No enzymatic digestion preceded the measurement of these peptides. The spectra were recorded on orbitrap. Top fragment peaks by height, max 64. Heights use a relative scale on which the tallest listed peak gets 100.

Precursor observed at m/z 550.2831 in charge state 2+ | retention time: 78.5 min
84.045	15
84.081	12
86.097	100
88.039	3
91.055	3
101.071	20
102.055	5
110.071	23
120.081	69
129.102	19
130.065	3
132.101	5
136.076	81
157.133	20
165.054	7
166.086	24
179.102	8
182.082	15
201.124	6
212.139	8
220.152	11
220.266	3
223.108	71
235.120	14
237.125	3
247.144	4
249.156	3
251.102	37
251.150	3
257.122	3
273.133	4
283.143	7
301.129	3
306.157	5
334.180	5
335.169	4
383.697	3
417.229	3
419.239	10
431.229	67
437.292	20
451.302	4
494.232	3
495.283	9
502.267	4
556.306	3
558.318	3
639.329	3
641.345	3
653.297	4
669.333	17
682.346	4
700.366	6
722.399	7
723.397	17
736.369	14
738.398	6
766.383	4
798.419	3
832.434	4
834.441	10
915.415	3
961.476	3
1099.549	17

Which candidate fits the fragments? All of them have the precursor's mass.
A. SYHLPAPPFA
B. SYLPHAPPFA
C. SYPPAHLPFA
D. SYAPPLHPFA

The answer is B, SYLPHAPPFA. Tally of matched b and y ions: 9 for A, 11 for B, 6 for C and 5 for D.

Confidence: confident
Assignments: imm(L/I) (86.097) | imm(H) (110.071) | imm(F) (120.081) | imm(Y) (136.076) | a2 (223.108) | internal-PH (235.120) | y2 (237.125) | b2 (251.102) | internal-PHA (306.157) | y3 (334.180) | b6 2+ (335.169) | b7 2+ (383.697) | internal-LPHA (419.239) | y4 (431.229) | y5 (502.267) | y6 (639.329) | a6 (641.345) | b6 (669.333) | y7 (736.369) | b7 (766.383) | precursor (1099.549)